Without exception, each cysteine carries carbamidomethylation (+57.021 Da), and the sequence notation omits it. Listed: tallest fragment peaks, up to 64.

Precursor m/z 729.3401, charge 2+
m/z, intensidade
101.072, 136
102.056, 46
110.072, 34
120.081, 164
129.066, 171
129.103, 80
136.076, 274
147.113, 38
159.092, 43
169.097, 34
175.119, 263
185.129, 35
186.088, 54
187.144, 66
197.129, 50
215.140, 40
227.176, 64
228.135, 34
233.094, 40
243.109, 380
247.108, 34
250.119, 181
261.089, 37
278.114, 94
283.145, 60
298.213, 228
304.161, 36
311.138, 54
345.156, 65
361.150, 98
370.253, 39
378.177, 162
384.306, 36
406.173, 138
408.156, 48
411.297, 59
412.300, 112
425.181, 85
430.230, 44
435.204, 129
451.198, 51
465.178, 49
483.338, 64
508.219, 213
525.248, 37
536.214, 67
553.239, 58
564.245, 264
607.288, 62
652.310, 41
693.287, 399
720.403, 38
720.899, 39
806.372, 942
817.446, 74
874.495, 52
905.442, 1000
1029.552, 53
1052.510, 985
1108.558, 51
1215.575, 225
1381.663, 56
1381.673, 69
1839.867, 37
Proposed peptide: GANYFVLEEMER
Confidence: very strong
Cleavages seen: 10 of 11 | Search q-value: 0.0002 | Protein: T-complex protein 1 subunit alpha (Tb11.01.8510, Q381B0) | Location: 336-347 | Order not shown by the fragments: G1-A2
Peaks accounted for: 175.119 y1, 304.161 y2, 435.204 y3, 564.245 y4, 693.287 y5, 806.372 y6, 905.442 y7, 1052.510 y8, 1215.575 y9, 129.066 b2, 243.109 b3, 406.173 b4, 553.239 b5, 652.310 b6, 536.214 b5-NH3, 101.072 a2, 378.177 a4, 525.248 a5, 186.088 int. AN, 233.094 int. EM-CO, 250.119 int. NY-CO, 261.089 int. EM, 278.114 int. NY, 283.145 int. YF-CO, 311.138 int. YF, 425.181 int. NYF, 102.056 Imm-E, 120.081 Imm-F, 136.076 Imm-Y

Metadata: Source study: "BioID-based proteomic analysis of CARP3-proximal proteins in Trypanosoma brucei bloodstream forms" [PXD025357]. The sample derives from Trypanosoma brucei. Recorded for this sample: material: cells; time: bloodstream form. Proteins were cut into peptides with trypsin. Source instrument: Q Exactive. Note that fragments of known charge are reported as if singly charged.